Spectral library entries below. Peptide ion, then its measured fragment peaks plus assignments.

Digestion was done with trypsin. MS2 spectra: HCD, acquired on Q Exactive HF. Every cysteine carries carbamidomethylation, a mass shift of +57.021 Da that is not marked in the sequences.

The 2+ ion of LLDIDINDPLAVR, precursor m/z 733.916
'110.072','7'
'120.081','6'
'129.102','12'
'136.076','17'
'153.102','6'
'155.118','7'
'175.119','35' y_1
'183.113','11'
'186.087','5'
'188.071','12'
'199.181','46' a_2
'200.139','30' int(IN-28)
'201.123','24' int(LD-28)
'205.097','5'
'227.175','23' b_2
'228.134','12' int(IN)
'229.118','14' int(LD)
'342.202','44' b_3
'344.145','11' int(DID)
'368.230','7'
'385.256','22'
'442.277','29'
'457.232','7' int(LDID)
'514.300','7'
'555.361','100' y_5
'627.384','8'
'641.337','13'
'656.370','6'
'740.442','8'
'741.477','8'
'784.432','19' y_7
'897.516','16' y_8
'910.511','14'
'942.524','5'
'943.529','7'
'1012.544','26' y_9
'1023.597','8'
'1068.460','14'
'1125.632','7' y_10
'1240.654','15' y_11
Reliability: probable, 90%
Could also be: LLDIDLNDPLAVR (unlikely, 10%)

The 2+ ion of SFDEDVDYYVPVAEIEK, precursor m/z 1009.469
'110.072','9'
'120.081','13' immonium F
'129.102','7' y_1-18
'136.076','21' immonium Y
'147.113','9' y_1
'169.133','7' int(VP-28)
'197.128','9' int(VP)
'207.113','44' a_2
'235.107','20' b_2
'245.076','26' int(DE)
'258.145','7' y_2-18
'263.103','8' int(FD)
'268.165','10' int(PVA)
'276.155','7' y_2
'279.097','6' int(DY)
'284.124','7'
'342.093','6' int(DED-18)
'350.134','29' b_3
'360.103','33' int(DED)
'369.213','5'
'389.238','13' y_3
'397.207','40' int(PVAE)
'442.160','12' int(DYY)
'459.172','7' int(DEDV)
'479.174','6' b_4
'482.299','7'
'496.276','5'
'507.170','6' int(FDED)
'510.292','19' int(PVAEI)
'518.282','11' y_4
'541.229','6' int(VDYY)
'576.192','13' b_5-18
'589.319','21' y_5
'594.201','17' b_5
'639.336','15' int(PVAEIE)
'785.439','100' y_7
'884.509','22' y_8
'1047.572','17' y_9
'1210.635','9' y_10
'1325.663','14' y_11
Reliability: confident, 99%